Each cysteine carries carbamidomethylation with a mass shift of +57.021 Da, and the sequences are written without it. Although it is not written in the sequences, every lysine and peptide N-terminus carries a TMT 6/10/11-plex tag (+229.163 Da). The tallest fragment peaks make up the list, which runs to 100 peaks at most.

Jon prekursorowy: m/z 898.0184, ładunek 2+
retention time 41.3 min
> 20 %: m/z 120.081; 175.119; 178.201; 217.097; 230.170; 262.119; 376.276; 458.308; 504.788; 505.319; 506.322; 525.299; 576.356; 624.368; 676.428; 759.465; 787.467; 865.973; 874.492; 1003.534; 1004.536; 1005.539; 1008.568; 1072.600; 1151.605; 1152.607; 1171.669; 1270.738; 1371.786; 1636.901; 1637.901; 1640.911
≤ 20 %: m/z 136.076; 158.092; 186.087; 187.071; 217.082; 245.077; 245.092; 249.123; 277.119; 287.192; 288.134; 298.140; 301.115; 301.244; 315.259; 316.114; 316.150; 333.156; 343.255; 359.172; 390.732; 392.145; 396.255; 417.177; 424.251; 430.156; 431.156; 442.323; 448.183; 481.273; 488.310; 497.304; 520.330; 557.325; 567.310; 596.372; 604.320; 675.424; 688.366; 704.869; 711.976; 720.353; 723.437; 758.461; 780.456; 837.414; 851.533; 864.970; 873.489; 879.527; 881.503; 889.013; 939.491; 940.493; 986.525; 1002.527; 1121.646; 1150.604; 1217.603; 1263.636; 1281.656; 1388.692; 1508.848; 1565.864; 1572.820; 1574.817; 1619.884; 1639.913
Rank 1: GHTVVGVEISEIGIR (prob. 0.99)
Formula: C76[13C]4H136N21[15N]O24; Calculated monoisotopic mass: 1794.0202 Da; Precursor error: +1.1 ppm; Bonds covered: 11 of 14; From protein: Thiopurine S-methyltransferase (Tpmt, O55060); Protein positions: 78-92; Protein's organism: Mus musculus; Precursor neutral mass: 1794.022 Da; Residues the ladder does not order: S10-E11, I12-I14
What each peak is:
- y1-NH3+, 158.092
- y1+, 175.119
- tag ion, 230.170
- b1+, 287.192
- a2+, 396.255
- b2+, 424.251
- y4+, 458.308
- a3+, 497.304
- b8++, 504.788
- b3+, 525.299
- a4+, 596.372
- b4+, 624.368
- b5+, 723.437
- b6+, 780.456
- y7+, 787.467
- a7+, 851.533
- b7+, 879.527
- precursor-H2O++, 889.013
- b8+, 1008.568
- y10+, 1072.600
- b9+, 1121.646
- y11+, 1171.669
- y12+, 1270.738
- y13+, 1371.786
- y14+, 1508.848

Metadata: Species sampled: Mus musculus. Experimental condition: run type: fraction series; material: liver; genotype: Hlcs floxed; time: 24 h fasted; tmt mix: eGFP-injected control and iCre-injected Hlcs liver knockout; fraction: 1. Digested with trypsin. Run on Orbitrap Fusion Lumos, fragmented with HCD.